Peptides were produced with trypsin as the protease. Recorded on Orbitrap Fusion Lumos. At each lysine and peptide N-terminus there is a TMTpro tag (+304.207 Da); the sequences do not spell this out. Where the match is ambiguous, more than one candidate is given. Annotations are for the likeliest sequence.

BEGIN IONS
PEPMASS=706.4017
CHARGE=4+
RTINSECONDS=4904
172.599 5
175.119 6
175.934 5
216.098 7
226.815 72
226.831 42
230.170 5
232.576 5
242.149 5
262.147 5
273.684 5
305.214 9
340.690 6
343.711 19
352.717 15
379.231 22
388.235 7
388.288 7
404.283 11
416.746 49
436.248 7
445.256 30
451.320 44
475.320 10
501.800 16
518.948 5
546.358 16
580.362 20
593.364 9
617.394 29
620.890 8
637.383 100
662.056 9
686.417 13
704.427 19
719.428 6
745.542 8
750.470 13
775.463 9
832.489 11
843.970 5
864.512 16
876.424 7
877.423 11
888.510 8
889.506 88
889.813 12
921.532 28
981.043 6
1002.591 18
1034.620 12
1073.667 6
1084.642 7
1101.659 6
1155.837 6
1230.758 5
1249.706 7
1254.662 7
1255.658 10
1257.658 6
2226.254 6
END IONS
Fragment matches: 451.320 is y1 +K | 580.362 is y2 +E | 637.383 is y3 +G | 750.470 is y4 +L | 864.512 is y5 +N | 921.532 is y6 +G | 1034.620 is y7 +L | 1249.706 is y9 +SQ | 404.283 is b1 +V | 475.320 is b2 +A | 546.358 is b3 +A | 617.394 is b4 +A | 704.427 is b5 +S | 775.463 is b6 +A | 832.489 is b7 +G | 889.506 is b8 +G | 1002.591 is b9 +I | 1101.659 is b10 +V | 686.417 is b5-H2O | 1073.667 is a10 | 216.098 is internal SQ | 242.149 is internal QL | 305.214 is whole tag
Candidates, best first:
* VAAASAGGIVGSLSQSQLGNLGEK (99%)
PTMs: only the fixed ones | Precursor mass error: -0.6 ppm | Order taken from the database: G11-Q15, S16-Q17